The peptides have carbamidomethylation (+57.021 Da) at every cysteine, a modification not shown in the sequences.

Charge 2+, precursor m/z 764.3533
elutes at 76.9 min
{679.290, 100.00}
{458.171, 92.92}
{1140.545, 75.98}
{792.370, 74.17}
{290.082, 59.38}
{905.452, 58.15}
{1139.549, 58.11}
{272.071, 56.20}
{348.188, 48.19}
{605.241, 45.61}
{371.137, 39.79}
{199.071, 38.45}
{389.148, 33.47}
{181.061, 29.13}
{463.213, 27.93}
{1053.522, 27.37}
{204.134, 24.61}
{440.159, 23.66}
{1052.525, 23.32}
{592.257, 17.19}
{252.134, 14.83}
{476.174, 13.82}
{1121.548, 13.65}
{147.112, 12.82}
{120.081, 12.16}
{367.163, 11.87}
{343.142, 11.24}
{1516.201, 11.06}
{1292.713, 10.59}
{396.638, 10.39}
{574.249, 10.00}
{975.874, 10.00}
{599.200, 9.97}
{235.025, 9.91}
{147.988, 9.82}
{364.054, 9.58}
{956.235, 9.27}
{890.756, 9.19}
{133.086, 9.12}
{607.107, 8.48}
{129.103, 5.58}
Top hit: [Formyl]-CTVSFLLSEDGSGK
P(correct): 0.85
Theoretical neutral mass: 1526.6923 Da | Error: -0.1 ppm | Cleavages seen: 11 of 13 | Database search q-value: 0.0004 | Protein: Hexokinase-1 (Hk1, P17710) | Residues: 942-955
Peak assignments:
{679.290, 100.00} = y7
{458.171, 92.92} = b4-H2O
{1140.545, 75.98} = y11 13C
{792.370, 74.17} = y8
{290.082, 59.38} = b2
{905.452, 58.15} = y9
{1139.549, 58.11} = y11
{272.071, 56.20} = b2-H2O
{348.188, 48.19} = y4
{605.241, 45.61} = b5-H2O
{371.137, 39.79} = b3-H2O
{199.071, 38.45} = unassigned
{389.148, 33.47} = b3
{181.061, 29.13} = unassigned
{463.213, 27.93} = y5
{1053.522, 27.37} = y10 13C
{204.134, 24.61} = y2
{440.159, 23.66} = unassigned
{1052.525, 23.32} = y10
{592.257, 17.19} = y6
{252.134, 14.83} = unassigned
{476.174, 13.82} = b4
{1121.548, 13.65} = y11-H2O
{147.112, 12.82} = y1
{120.081, 12.16} = imm. F
{367.163, 11.87} = unassigned
{343.142, 11.24} = unassigned
{1516.201, 11.06} = unassigned
{1292.713, 10.59} = unassigned
{396.638, 10.39} = unassigned
{574.249, 10.00} = y6-H2O
{975.874, 10.00} = unassigned
{599.200, 9.97} = unassigned
{235.025, 9.91} = unassigned
{147.988, 9.82} = unassigned
{364.054, 9.58} = unassigned
{956.235, 9.27} = unassigned
{890.756, 9.19} = unassigned
{133.086, 9.12} = unassigned
{607.107, 8.48} = unassigned
{129.103, 5.58} = y1-H2O

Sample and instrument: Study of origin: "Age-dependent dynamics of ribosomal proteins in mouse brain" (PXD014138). The specimen is from Mus musculus. Sample conditions: strain: CD-1 IGS. Peptides were produced with trypsin as the protease. Instrument used: Orbitrap Fusion.